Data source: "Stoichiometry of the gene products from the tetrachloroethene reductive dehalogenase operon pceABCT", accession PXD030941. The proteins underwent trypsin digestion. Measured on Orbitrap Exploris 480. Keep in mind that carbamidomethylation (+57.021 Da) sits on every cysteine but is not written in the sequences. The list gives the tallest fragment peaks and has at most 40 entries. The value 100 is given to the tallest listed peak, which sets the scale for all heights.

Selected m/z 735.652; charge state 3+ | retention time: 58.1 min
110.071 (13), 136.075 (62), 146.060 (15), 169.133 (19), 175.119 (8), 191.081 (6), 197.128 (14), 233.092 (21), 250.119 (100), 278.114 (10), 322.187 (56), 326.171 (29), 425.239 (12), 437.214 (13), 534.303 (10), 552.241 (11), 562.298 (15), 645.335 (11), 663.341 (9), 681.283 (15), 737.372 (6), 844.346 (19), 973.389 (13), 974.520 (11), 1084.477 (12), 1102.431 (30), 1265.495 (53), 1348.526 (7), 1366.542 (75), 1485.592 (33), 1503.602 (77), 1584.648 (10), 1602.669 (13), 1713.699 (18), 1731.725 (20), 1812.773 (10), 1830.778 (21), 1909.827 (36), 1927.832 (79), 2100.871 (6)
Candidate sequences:
* NYPVEVHTYEEYEDDFR (prob. 0.99)
Modifications: none; Formula: C99H133N23O35; Calculated monoisotopic mass: 2203.9334 Da
Peaks accounted for: 175.12 (y1) | 322.19 (y2) | 437.21 (y3) | 552.24 (y4) | 681.28 (y5) | 844.35 (y6) | 973.39 (y7) | 1102.43 (y8) | 1265.50 (y9) | 1366.54 (y10) | 1503.60 (y11) | 1602.67 (y12) | 1731.73 (y13) | 1830.78 (y14) | 1927.83 (y15) | 278.11 (b2) | 1348.53 (y10-H2O) | 1485.59 (y11-H2O) | 1584.65 (y12-H2O) | 1713.70 (y13-H2O) | 1812.77 (y14-H2O) | 1909.83 (y15-H2O) | 250.12 (a2) | 169.13 (PV-CO internal) | 197.13 (PV internal) | 326.17 (PVE internal) | 425.24 (PVEV internal) | 562.30 (PVEVH internal) | 663.34 (PVEVHT internal) | 110.07 (H immonium) | 136.08 (Y immonium)